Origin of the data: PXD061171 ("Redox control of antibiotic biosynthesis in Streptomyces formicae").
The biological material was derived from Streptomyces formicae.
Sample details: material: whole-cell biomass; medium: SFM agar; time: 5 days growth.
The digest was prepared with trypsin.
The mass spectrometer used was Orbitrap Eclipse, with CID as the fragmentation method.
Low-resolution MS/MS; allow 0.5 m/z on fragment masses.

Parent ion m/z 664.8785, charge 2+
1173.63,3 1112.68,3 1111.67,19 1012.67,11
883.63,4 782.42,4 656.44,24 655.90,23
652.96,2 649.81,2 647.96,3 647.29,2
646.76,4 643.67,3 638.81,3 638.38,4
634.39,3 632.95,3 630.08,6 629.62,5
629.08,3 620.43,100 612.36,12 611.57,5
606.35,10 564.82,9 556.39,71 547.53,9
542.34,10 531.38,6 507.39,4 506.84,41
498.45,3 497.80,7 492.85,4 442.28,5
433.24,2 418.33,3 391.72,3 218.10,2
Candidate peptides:
- [+304.2071]-ILHNTEVQA (99%)
PTMs: a TMTpro tag on the N-terminus
Elemental formula: C52[13C]7H98N14[15N]2O18
Calculated mass: 1327.7421 Da
Source protein: DNA gyrase subunit B (gyrB, A0A291QCA5)
Species: Streptomyces formicae
Peak labels:
1173.63,3[unknown] 1112.68,3[b7 M+1] 1111.67,19[b7] 1012.67,11[b6]
883.63,4[b5] 782.42,4[b4] 656.44,24[unknown] 655.90,23[prec-H2O²⁺]
652.96,2[unknown] 649.81,2[unknown] 647.96,3[unknown] 647.29,2[unknown]
646.76,4[unknown] 643.67,3[unknown] 638.81,3[unknown] 638.38,4[unknown]
634.39,3[unknown] 632.95,3[unknown] 630.08,6[unknown] 629.62,5[unknown]
629.08,3[unknown] 620.43,100[b8²⁺] 612.36,12[unknown] 611.57,5[unknown]
606.35,10[unknown] 564.82,9[unknown] 556.39,71[b7²⁺] 547.53,9[b7-H2O²⁺ or y5]
542.34,10[unknown] 531.38,6[b2] 507.39,4[unknown] 506.84,41[b6²⁺]
498.45,3[unknown] 497.80,7[unknown] 492.85,4[unknown] 442.28,5[b5²⁺]
433.24,2[unknown] 418.33,3[b1] 391.72,3[unknown] 218.10,2[y2]